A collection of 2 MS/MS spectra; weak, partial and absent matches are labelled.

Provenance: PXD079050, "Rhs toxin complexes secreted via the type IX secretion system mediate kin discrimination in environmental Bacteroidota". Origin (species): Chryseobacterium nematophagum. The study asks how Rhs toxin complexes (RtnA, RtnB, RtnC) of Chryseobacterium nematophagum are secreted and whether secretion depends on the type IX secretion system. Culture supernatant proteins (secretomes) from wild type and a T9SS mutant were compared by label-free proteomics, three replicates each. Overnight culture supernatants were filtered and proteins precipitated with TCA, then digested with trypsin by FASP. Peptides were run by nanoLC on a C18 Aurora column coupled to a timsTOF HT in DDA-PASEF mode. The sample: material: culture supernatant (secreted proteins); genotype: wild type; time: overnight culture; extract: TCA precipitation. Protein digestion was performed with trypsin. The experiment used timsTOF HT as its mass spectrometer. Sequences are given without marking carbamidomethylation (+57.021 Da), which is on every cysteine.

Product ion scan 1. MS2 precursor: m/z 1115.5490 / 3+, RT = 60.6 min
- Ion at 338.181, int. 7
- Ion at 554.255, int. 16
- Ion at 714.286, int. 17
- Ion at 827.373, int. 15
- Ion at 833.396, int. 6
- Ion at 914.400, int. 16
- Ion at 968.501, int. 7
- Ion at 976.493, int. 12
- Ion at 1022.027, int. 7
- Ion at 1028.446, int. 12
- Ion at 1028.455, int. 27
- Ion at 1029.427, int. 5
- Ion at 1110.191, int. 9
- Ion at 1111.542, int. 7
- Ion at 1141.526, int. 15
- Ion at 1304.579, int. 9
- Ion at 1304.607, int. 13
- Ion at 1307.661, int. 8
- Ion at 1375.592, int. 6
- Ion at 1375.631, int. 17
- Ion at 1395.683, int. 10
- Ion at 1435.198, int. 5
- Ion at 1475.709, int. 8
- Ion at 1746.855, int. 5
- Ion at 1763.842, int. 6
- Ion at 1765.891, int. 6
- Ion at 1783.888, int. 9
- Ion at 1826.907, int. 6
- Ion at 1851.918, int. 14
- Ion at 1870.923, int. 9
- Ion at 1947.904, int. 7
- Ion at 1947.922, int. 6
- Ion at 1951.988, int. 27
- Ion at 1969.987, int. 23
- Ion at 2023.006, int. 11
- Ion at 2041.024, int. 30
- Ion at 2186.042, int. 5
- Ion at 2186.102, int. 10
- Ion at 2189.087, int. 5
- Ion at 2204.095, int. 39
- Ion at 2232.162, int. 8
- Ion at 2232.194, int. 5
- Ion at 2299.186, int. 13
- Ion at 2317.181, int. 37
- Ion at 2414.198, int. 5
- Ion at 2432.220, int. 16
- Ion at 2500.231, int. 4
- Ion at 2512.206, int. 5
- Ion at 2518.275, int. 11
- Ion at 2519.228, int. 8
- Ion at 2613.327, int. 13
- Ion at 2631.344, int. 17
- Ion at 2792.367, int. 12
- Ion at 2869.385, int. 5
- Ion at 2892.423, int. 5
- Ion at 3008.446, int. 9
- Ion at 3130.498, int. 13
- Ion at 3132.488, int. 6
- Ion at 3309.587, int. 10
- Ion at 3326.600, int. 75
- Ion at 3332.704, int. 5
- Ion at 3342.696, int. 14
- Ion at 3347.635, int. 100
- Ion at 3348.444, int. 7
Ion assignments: 2204.095 = b21, 2317.181 = b22, 2041.024 = b20, 1951.988 = b19-H2O, 1969.987 = b19, 2631.344 = b25, 714.286 = y5, 1375.631 = y11, 914.400 = y7, 554.255 = y4, 827.373 = y6, 1141.526 = y9, 2299.186 = b22-H2O, 3130.498 = y28, 2613.327 = b25-H2O, 1304.607 = y10, 1028.446 = y8, 976.493 = b19-H2O++, 2518.275 = b24, 2023.006 = b20-H2O, 2186.102 = b21-H2O, 1870.923 = b18, 1783.888 = b17, 1307.661 = b25-NH3++, 338.181 = y2, 1947.904 = y17, 1765.891 = b17-H2O, 1763.842 = y15, 833.396 = b8, 2892.423 = b27, 2512.206 = y22, 2414.198 = b23-NH3, 2500.231 = b24-H2O
What it could be:
  LTFN(+0.98)GDLAHLINSPSTTSVAYLNSLCTDYR [70%]
  LTFNGDLAHLIN(+0.98)SPSTTSVAYLNSLCTDYR [20%]
The peaks do not settle the modification site.
Observed mass: 3343.625 Da

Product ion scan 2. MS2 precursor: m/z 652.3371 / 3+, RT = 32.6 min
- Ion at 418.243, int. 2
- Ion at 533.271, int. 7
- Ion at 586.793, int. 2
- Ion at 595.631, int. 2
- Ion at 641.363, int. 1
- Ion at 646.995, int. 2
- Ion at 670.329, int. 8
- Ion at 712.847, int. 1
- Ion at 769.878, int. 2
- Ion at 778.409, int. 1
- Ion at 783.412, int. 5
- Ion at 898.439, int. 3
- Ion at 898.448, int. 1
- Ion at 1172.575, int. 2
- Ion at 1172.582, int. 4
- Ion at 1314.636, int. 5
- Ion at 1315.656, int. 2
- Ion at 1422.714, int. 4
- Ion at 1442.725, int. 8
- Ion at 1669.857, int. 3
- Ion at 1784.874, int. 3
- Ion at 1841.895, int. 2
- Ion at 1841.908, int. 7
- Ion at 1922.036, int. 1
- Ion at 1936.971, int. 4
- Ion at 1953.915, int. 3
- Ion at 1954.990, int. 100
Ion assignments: 1954.990 = p, 1442.725 = y13, 670.329 = y6, 533.271 = y5, 783.412 = y7, 1314.636 = y12, 1422.714 = b13, 1172.582 = b11, 1669.857 = y15, 1784.874 = y16, 898.439 = y8, 595.631 = y16+++, 586.793 = b11++, 1841.895 = y17, 418.243 = y4, 778.409 = y14++, 641.363 = b6
What it could be:
  LGN(+0.98)NLKSESIDIHDVSGR [70%]
  LGNN(+0.98)LKSESIDIHDVSGR [30%]
The peaks do not settle the modification site.
Observed mass: 1953.989 Da